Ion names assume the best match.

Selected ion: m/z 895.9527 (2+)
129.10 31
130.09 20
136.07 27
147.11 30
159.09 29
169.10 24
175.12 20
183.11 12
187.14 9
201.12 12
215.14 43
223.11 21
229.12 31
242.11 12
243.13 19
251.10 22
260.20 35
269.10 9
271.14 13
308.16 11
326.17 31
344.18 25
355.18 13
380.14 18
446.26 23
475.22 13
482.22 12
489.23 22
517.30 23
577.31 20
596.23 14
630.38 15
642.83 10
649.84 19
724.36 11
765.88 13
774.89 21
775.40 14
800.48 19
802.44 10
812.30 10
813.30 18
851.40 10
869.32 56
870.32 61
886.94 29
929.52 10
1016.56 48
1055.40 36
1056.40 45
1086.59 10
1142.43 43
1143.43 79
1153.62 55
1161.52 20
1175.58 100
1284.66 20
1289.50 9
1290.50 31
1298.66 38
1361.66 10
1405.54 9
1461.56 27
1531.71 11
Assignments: 129.10 [y1-H2O], 130.09 [y1-NH3], 136.07 [Imm-Y], 147.11 [y1], 215.14 [a2], 243.13 [b2], 260.20 [y2], 326.17 [b3-H2O], 344.18 [b3], 446.26 [y4], 489.23 [b4-H2O], 517.30 [y5], 577.31 [y11^2], 630.38 [y6], 642.83 [y12^2], 724.36 [y13^2], 765.88 [y14-H2O^2], 774.89 [y14^2], 800.48 [y8], 886.94 [parent-H2O^2], 929.52 [y9], 1016.56 [y10], 1153.62 [y11], 1161.52 [b10], 1284.66 [y12], 1531.71 [b14]
Top candidate: EITYMHSEGILAGELK
Posterior probability: 0.99
Modified residues: none; Formula: C79H127N19O26S; Precursor mass error: -0.7 ppm; Explained intensity: 40%; Bond coverage: 12 of 15; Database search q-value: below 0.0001; Observed mass: 1789.891 Da
Further peaks fit a co-eluting peptide: LDVGNFSWGSEC[+57.0215]C[+57.0215]TR, 2+, precursor 894.38. Ions: 175.12 [y1], 229.12 [b2], 596.23 [y4], 812.30 [y6], 869.32 [y7], 1055.40 [y8], 1142.43 [y9], 1289.50 [y10]

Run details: The material is from Sparus aurata. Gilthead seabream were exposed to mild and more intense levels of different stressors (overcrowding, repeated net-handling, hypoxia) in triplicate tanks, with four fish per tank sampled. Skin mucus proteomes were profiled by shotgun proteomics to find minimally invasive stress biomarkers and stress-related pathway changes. The sample was digested using trypsin. Data were collected on Q Exactive.